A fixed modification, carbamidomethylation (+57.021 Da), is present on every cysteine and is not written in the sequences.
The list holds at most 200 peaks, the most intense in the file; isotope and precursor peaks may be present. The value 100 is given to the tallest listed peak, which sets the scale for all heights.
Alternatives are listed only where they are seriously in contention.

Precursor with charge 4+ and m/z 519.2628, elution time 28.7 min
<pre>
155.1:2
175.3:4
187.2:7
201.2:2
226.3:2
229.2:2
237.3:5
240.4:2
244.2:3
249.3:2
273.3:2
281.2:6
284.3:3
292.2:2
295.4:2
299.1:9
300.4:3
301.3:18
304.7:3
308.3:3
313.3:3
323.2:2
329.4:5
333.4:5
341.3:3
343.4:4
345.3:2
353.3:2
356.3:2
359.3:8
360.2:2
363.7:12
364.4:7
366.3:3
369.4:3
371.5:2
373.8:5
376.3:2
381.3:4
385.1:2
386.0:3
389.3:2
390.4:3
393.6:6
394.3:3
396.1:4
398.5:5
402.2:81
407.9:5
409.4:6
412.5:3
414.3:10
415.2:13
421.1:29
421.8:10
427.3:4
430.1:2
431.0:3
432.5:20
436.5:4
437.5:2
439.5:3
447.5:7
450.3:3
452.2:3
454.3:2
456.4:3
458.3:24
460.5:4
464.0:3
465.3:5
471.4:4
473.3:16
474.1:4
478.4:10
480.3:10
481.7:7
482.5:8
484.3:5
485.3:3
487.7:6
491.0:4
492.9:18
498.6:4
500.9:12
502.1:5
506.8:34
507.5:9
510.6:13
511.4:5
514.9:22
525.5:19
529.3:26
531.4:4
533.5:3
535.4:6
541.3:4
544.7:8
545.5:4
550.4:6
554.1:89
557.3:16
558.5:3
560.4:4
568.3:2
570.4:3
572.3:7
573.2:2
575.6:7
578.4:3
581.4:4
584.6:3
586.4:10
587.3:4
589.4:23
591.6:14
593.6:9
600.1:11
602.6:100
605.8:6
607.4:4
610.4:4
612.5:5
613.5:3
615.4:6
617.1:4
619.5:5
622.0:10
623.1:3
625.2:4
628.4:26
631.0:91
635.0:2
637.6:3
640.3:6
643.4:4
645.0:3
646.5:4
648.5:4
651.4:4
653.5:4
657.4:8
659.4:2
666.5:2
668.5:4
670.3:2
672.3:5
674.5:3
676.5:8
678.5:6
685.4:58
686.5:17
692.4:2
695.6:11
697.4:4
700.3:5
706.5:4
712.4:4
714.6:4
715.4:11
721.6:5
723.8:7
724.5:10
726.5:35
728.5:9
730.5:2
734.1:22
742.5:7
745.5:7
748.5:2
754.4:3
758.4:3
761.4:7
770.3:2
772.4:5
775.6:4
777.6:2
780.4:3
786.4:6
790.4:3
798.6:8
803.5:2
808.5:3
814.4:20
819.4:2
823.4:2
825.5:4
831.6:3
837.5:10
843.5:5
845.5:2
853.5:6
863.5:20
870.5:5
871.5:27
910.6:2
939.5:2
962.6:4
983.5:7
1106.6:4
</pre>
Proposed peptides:
- YHLDVGEGPGSVHHMVALR | 99%
PTMs: none | Elemental formula: C91H140N28O26S | Share of listed intensity explained: 48% | Cleavages seen: 15 of 18 | Neutral mass: 2073.022 Da | Residues the ladder does not order: Y1-H2, A17-R19
Annotation:
| m/z | ion |
|---|---|
| 359.3 | y3 |
| 458.3 | y4 |
| 589.4 | y5 |
| 726.5 | y6 |
| 863.5 | y7 |
| 432.5 | y7++ |
| 962.6 | y8 |
| 525.5 | y9++ |
| 1106.6 | y10 |
| 554.1 | y10++ |
| 602.6 | y11++ |
| 402.2 | y11+++ |
| 631.0 | y12++ |
| 421.1 | y12+++ |
| 695.6 | y13++ |
| 301.3 | b2 |
| 414.3 | b3 |
| 529.3 | b4 |
| 628.4 | b5 |
| 685.4 | b6 |
| 814.4 | b7 |
| 871.5 | b8 |
| 593.6 | y11-H2O++ |
| 622.0 | y12-H2O++ |
| 514.9 | precursor-H2O++++ |
| 360.2 | y3 isotope |
| 686.5 | b6 isotope |

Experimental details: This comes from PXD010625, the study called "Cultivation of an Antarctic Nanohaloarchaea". The study cultivates the Antarctic nanohaloarchaeon Candidatus Nanohaloarchaeum antarcticus and shows it depends on the haloarchaeal host Halorubrum lacusprofundi. Proteomics of an enrichment co-culture rich in the nanohaloarchaeon assessed its metabolic pathways and the very large SPEARE protein. Protein from one culture was separated by gel electrophoresis into molecular-weight slices, and each slice was analysed. Recorded for this sample: run type: fraction series; organism: Candidatus Nanohaloarchaeum antarcticus with Halorubrum lacusprofundi (enrichment co-culture); material: cells (whole cell protein extract); extract: SDS-PAGE gel slice, in-gel trypsin digest; fraction: gel slice 52-95 kDa. Peptides were generated by digestion with trypsin. The spectra were recorded on Orbitrap Fusion Lumos. Fragments were measured at unit resolution, so match them within 0.5 m/z.